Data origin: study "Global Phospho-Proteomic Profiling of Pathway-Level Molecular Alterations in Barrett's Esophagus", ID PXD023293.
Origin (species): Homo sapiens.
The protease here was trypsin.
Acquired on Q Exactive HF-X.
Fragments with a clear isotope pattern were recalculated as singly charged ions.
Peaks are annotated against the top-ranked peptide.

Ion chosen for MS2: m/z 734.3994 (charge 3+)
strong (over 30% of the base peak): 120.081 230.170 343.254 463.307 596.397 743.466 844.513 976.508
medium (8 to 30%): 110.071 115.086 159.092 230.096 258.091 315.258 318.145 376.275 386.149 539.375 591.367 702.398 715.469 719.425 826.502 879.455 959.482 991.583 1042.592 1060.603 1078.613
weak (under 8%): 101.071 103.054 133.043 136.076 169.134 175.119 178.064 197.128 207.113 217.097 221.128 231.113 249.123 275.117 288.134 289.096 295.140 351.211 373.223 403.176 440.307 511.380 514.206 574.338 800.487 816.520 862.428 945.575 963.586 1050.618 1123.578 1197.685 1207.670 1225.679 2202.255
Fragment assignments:
376.275,y1 +K[+229.1629]
463.307,y2 +S
591.367,y3 +Q
719.425,y4 +Q
879.455,y5 +C[+57.0215]
976.508,y6 +P
1123.578,y7 +F
343.254,b1 +[+229.1629]-L
440.307,b2 +P
539.375,b3 +V
596.397,b4 +G
743.466,b5 +F
844.513,b6 +T
991.583,b7 +F
1078.613,b8 +S
1225.679,b9 +F
574.338,y3-NH3
702.398,y4-NH3
351.211,y4-H2O^2
862.428,y5-NH3
959.482,y6-NH3
826.502,b6-H2O
1060.603,b8-H2O
1207.670,b9-H2O
315.258,a1
511.380,a3
715.469,a5
816.520,a6
963.586,a7
1050.618,a8
1197.685,a9
169.134,int. PV-CO
197.128,int. PV
221.128,int. FT-CO
230.096,int. PC[+57.0215]-CO
231.113,int. FT-H2O
249.123,int. FT
258.091,int. PC[+57.0215]
289.096,int. C[+57.0215]Q
386.149,int. PC[+57.0215]Q
514.206,int. PC[+57.0215]QQ
101.071,imm Q
120.081,imm F
133.043,imm C(cam)
230.170,tag ion
Candidate sequences: {"[+229.1629]-LPVGFTFSFPC[+57.0215]QQSK[+229.1629]": "99%"}
Modifications: a TMT 6/10/11-plex tag on the N-terminus, carbamidomethylation on C11 and a TMT 6/10/11-plex tag on K15 | Error: +0.3 ppm | Bonds covered: 14 of 14 | Protein's organism: Homo sapiens | Residues whose order the peaks leave open: none